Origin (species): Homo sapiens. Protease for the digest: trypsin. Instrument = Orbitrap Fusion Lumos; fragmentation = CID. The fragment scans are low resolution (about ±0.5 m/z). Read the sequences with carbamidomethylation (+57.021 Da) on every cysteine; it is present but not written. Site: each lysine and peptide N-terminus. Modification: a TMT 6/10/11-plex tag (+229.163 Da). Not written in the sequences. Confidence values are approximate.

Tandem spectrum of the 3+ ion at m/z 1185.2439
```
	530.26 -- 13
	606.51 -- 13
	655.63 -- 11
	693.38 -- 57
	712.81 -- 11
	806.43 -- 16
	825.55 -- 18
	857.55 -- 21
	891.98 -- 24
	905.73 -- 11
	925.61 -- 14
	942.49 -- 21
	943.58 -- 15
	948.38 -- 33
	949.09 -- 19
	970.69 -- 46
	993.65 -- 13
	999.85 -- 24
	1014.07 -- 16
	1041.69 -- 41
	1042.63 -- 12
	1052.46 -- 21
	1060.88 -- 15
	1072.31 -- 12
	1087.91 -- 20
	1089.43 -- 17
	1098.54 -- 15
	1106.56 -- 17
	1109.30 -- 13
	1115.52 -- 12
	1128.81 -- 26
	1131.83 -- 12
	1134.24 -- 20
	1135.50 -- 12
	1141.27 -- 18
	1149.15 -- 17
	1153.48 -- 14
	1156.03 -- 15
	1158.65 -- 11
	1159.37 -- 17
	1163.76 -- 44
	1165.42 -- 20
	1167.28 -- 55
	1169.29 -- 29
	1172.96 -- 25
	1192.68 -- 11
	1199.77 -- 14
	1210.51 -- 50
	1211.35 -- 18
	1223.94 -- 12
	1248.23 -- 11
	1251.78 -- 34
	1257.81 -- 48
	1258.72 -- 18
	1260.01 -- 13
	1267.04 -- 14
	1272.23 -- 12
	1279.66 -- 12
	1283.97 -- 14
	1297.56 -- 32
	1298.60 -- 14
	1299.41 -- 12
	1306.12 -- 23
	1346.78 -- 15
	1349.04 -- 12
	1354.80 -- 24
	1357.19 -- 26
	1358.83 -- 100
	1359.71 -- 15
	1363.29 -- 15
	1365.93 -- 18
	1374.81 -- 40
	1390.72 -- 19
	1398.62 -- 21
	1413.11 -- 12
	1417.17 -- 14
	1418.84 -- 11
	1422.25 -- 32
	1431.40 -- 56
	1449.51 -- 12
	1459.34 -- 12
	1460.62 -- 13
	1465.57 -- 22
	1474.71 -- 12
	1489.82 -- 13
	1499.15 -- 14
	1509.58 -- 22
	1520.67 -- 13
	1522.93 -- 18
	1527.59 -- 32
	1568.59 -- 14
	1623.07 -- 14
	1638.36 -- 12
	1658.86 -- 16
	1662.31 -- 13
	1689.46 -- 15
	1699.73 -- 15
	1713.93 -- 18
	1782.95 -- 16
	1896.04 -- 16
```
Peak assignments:
  693.38 y6
  806.43 y7
  857.55 b5
  948.38 b15^2
  970.69 b6
  993.65 y18^2
  1014.07 b16^2
  1041.69 b7
  1042.63 b7 M+1
  1052.46 y9
  1098.54 y20^2
  1128.81 b8
  1135.50 y10-H2O
  1149.15 y21^2
  1153.48 y10
  1163.76 b19-H2O^2
  1172.96 b19^2
  1210.51 y11
  1211.35 y11 M+1
  1251.78 b21^2
  1257.81 b9
  1258.72 b9 M+1
  1297.56 y12
  1298.60 y12 M+1
  1358.83 b10
  1359.71 b10 M+1
  1365.93 b23-H2O^2
  1374.81 b23^2
  1398.62 y13
  1422.25 b24-H2O^2
  1431.40 b24^2
  1527.59 y14
  1658.86 y15
Proposed sequence: LCLQLIASETPLDVLMETSGTDMLSDSDNR [0.99]
Mods: only the fixed ones; Calculated monoisotopic mass: 3552.7200 Da; Share of listed intensity explained: 47%; Organism: Homo sapiens; Stretches of unproven order: L1-L5, P11-L12, D13-L15, D22-M23, S25-R30